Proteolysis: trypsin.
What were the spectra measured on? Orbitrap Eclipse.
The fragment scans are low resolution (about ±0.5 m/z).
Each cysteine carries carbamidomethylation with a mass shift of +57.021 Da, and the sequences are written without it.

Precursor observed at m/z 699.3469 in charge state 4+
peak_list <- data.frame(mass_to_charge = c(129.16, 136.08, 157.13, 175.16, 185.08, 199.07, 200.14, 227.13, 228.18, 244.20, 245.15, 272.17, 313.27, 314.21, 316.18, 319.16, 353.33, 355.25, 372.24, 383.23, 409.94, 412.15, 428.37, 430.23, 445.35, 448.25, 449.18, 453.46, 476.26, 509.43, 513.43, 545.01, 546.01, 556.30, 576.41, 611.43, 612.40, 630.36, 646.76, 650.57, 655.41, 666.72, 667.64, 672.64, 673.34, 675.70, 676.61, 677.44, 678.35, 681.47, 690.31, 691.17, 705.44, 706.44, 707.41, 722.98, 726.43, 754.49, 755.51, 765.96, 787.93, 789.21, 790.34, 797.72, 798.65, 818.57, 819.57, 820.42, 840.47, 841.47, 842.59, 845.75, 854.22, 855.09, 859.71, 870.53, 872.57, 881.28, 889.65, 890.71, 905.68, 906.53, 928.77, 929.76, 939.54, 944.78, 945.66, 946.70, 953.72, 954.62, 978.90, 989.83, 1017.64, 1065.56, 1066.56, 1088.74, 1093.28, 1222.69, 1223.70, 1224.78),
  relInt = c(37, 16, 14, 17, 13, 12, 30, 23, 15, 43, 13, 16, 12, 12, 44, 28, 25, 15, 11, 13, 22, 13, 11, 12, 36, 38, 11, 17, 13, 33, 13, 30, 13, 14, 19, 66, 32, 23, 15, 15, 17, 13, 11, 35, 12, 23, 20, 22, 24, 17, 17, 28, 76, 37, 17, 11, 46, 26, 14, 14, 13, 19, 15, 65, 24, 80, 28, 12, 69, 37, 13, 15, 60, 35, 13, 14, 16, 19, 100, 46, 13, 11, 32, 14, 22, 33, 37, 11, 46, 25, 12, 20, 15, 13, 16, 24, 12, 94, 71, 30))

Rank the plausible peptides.
KM(ox)TQAELAQAINEKPSVVNDYESGR (99%)

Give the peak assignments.
imm Y 136.08, y1 175.16, y3 319.16, b6²⁺ 353.33, b7²⁺ 409.94, b8²⁺ 445.35, y4 448.25, y4 13C 449.18, b9²⁺ 509.43, b10²⁺ 545.01, b5 576.41, y5 611.43, y5 13C 612.40, a6 677.44, b6 705.44, b6 13C 706.44, b13²⁺ 722.98, y6 726.43, y14²⁺ 797.72, b7 818.57, b7 13C 819.57, y7 840.47, y7 13C 841.47, y15²⁺ 854.22, b8-NH3 872.57, y16²⁺ or b8 889.65, b17²⁺ 928.77, y8 939.54, y17²⁺ 953.72, b9 1017.64, b10 1088.74, y11 1222.69, y11 13C 1223.70

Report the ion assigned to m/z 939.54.
mz=939.54; ion=y8; description=the last 8 residues (VNDYESGR), charge 1+

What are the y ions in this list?
y1, y3, y4, y5, y6, y7, y8, y11, y14, y15 and y17.

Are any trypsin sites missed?
1 left uncut: after K1.

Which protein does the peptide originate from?
Multiprotein bridging factor type 1 family transcriptional co-activator, putative (TGME49_278530, A0A125YYC3), residues 90 to 114.